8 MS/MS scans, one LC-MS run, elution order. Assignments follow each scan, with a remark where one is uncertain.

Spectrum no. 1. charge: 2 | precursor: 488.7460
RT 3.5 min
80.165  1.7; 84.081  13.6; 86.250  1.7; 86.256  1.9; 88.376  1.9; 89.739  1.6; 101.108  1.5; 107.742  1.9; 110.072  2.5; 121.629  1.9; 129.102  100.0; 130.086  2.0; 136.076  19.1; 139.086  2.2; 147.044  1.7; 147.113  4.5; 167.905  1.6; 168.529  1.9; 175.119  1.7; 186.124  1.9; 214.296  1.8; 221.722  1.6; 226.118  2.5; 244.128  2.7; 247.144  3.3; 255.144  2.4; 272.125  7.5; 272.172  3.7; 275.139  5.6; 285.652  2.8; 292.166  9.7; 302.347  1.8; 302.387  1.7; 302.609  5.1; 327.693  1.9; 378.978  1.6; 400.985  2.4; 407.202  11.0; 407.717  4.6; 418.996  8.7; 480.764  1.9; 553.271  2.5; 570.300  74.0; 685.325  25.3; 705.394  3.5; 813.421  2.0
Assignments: y1 +R = 175.12, y2 +P = 272.17, y5 +PNS = 570.30, y5^2 = 285.65, y6 +D = 685.33, y7 +K = 813.42, b2 +YK = 292.17, y2-NH3 = 255.14, y5-NH3 = 553.27, b2-NH3 = 275.14, int KD = 244.13, immonium K-NH3 = 84.08, immonium K = 101.11, immonium Y = 136.08
Rank 1: YKDPNSPR (0.99)
Cleavages seen: 5 of 7 | Observed mass: 975.477 Da

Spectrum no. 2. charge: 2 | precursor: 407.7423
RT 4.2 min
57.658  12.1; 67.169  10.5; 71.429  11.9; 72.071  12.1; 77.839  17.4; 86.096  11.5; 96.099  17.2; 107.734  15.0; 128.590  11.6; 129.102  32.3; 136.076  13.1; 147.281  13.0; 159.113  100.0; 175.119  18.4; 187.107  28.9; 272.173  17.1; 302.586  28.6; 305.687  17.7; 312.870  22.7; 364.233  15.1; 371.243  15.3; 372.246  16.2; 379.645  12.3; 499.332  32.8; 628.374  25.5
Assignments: y1 +R = 175.12, y2 +P = 272.17, y3 +V = 371.24, y4 +K = 499.33, y5 +E = 628.37, y6^2 +V = 364.23, b2 +SV = 187.11, y5-H2O^2 = 305.69, a2 = 159.11
Rank 1: SVEKVPR (0.99)
Cleavages seen: 6 of 6 | Observed mass: 813.470 Da

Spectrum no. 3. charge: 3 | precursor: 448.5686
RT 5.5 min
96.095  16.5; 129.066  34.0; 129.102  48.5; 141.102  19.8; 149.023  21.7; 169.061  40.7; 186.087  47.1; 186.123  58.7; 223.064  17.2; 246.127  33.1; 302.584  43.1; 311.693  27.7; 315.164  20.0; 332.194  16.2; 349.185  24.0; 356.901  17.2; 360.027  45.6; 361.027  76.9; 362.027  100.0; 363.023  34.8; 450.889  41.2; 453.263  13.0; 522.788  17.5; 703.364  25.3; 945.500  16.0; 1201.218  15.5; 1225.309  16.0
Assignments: y3 +QGK = 332.19, y6 +EEI = 703.36, y8 +NK = 945.50, y9^2 +V = 522.79, b2 +GQ = 186.09, y1-H2O = 129.10, y2-H2O = 186.12, y3-NH3 = 315.16, b2-NH3 = 169.06
Rank 1: GQNVNKEEIQGK (0.90)
Cleavages seen: 5 of 11 | Observed mass: 1342.684 Da

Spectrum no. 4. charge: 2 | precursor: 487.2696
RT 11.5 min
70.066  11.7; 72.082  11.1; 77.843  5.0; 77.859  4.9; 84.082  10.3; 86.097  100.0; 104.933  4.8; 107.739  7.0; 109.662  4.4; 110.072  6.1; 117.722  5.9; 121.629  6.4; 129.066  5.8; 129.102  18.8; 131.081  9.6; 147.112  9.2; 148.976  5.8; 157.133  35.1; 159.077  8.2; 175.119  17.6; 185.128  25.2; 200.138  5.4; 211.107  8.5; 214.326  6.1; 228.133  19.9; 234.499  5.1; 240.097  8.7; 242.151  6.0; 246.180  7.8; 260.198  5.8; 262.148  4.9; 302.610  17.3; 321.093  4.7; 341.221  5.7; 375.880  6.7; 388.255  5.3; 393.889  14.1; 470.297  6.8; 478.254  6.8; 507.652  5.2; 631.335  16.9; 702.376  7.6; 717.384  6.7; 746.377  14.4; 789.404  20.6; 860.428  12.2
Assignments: y1 +K = 147.11, y2 +V = 246.18, y4 +AA = 388.26, y7 +GAD = 631.34, y8 +A = 702.38, y9 +S = 789.40, b2 +IA = 185.13, y1-H2O = 129.10, a2 = 157.13, int AG = 129.07, int AS-CO = 131.08, int AS = 159.08, int AAV = 242.15, immonium V = 72.08, immonium K-NH3 = 84.08, immonium L/I = 86.10
Rank 1: IASAGADAAVK (0.99)
Cleavages seen: 6 of 10 | Observed mass: 972.525 Da

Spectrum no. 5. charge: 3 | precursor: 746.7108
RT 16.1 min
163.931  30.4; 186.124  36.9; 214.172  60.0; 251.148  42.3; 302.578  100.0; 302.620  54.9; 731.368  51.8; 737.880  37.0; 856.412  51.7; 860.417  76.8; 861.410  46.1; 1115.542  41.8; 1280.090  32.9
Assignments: y7 = 731.37, y8 +E = 860.42, y16^2 = 856.41
Rank 1: LYLHHTAVEEGKEEATPASR (0.60)
Observed mass: 2237.111 Da

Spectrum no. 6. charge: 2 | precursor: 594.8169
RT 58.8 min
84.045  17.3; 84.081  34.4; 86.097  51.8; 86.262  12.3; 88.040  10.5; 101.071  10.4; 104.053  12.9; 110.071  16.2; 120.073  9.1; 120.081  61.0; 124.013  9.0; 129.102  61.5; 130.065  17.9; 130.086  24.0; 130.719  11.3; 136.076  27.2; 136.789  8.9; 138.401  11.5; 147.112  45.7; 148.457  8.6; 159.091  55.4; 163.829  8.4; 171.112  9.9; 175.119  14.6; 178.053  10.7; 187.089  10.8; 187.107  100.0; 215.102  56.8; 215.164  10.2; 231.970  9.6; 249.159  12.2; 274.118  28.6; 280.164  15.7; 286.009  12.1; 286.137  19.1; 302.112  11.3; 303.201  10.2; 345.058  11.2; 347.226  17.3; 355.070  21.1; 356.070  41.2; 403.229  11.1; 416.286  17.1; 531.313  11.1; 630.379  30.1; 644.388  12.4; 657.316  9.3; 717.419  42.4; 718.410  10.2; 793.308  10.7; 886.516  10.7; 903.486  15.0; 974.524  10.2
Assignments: y1 +K = 147.11, y3 +LS = 347.23, y6 +PSV = 630.38, y7 +S = 717.42, y8 +W = 903.49, y9 +A = 974.52, b2 +DV = 215.10, b3 +A = 286.14, y1-H2O = 129.10, y1-NH3 = 130.09, a1 = 88.04, a2 = 187.11, int VA = 171.11, int WS = 274.12, immonium K-NH3 = 84.08, immonium L/I = 86.10, immonium W = 159.09
Rank 1: DVAWSPSVLSK (0.99)
Cleavages seen: 6 of 10 | Observed mass: 1187.619 Da

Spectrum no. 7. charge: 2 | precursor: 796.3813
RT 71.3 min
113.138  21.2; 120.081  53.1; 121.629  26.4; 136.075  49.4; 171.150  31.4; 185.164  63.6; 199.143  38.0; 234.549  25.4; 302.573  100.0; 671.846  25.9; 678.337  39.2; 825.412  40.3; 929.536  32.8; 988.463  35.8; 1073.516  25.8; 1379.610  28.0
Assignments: y6 = 678.34, y7 +F = 825.41, y8 +Y = 988.46, y11 +EDF = 1379.61, a2 = 185.16, immonium F = 120.08, immonium Y = 136.08
Rank 1: VIEDFYFTDSISR (0.90)
Cleavages seen: 4 of 12 | Observed mass: 1590.748 Da

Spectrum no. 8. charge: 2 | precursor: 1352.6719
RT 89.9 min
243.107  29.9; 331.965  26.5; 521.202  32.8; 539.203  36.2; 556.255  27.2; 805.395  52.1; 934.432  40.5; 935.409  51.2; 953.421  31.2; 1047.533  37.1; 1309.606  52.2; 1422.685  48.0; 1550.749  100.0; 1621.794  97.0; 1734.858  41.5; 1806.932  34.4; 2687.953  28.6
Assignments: y7 = 805.40, y8 +E = 934.43, y9 +L = 1047.53, y11 +FD = 1309.61, y12 +L = 1422.69, y14 +GA = 1550.75, y15 +A = 1621.79, y16 +I = 1734.86, b2 +QN = 243.11, b5-NH3 = 539.20, b9-NH3 = 953.42, int PSELE = 556.26
Rank 1: QNPSELETAIAGALFDLESNTQDLK (0.90)
Cleavages seen: 9 of 24 | Observed mass: 2703.329 Da

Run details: The sample under study is from Aspergillus brasiliensis CBS 101740. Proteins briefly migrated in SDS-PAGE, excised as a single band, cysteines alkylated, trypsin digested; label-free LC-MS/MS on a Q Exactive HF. Sample details: strain: CBS 101740; material: conidia; treatment: untreated control; dose: 0 J/cm2. Digested with trypsin. Instrument of acquisition: Q Exactive HF.